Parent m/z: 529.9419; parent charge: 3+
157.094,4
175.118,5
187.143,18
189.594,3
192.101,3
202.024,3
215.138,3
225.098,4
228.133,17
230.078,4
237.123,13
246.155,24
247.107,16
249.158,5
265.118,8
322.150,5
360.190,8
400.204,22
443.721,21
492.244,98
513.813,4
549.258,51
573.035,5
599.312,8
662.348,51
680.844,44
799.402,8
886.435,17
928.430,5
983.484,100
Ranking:
1) GGIYTLPSHLSSEAR (99%)
Elemental formula: C69H110N20O23
Monoisotopic mass: 1586.8053 Da
Precursor mass error: -0.9 ppm
Backbone bonds with an ion: 10 of 14
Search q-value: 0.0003
Peak identities:
175.118  y1
246.155  y2
549.258  y5
662.348  y6
799.402  y7
400.204  y7 2+
886.435  y8
443.721  y8 2+
983.484  y9
599.312  y11 2+
680.844  y12 2+
228.133  b3
492.244  b5
187.143  TL-CO internal
215.138  TL internal
225.098  SH internal
237.123  YT-CO internal
247.107  YT-H2O internal
265.118  YT internal
322.150  PSH internal

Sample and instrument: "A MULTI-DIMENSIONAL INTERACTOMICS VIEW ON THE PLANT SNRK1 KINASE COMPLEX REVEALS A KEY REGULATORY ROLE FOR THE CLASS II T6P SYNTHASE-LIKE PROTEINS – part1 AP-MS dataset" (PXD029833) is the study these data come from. Origin (species): Arabidopsis thaliana. The proteins were cleaved with trypsin.